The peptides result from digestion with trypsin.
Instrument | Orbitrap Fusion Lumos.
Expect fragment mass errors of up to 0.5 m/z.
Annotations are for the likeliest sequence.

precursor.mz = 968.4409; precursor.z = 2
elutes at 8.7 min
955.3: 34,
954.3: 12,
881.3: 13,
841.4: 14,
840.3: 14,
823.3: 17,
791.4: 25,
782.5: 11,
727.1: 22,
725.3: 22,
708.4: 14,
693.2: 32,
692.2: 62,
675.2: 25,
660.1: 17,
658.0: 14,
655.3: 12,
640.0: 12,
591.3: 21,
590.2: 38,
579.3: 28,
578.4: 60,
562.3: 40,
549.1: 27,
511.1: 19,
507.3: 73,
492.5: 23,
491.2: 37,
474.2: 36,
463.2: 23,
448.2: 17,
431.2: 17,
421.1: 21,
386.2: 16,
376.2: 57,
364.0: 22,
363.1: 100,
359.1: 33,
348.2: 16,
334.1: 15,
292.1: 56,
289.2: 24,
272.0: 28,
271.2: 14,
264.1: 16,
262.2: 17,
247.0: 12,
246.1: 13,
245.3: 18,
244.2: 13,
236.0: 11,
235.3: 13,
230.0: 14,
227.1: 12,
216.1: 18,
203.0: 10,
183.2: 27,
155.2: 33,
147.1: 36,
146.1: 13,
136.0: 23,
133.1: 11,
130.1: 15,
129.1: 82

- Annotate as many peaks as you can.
    147.1 y1 +K
  262.2 y2 +D
  376.2 y3 +N
  507.3 y4 +M
  578.4 y5 +A
  692.2 y6 +N
  791.4 y7 +V
  954.3 y8 +Y
  289.2 b2 +KC(cam)
  491.2 b4 +MA
  590.2 b5 +V
  881.3 b7 +YQ
  129.1 y1-H2O
  675.2 y6-NH3
  271.2 b2-H2O
  272.0 b2-NH3
  474.2 b4-NH3
  463.2 a4
  562.3 a5
  725.3 a6
  136.0 immonium Y
  579.3 y5 iso1
  693.2 y6 iso1

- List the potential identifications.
  KC(cam)MAVYQTYVNAMNDK
Conf.: 99%
Next best: -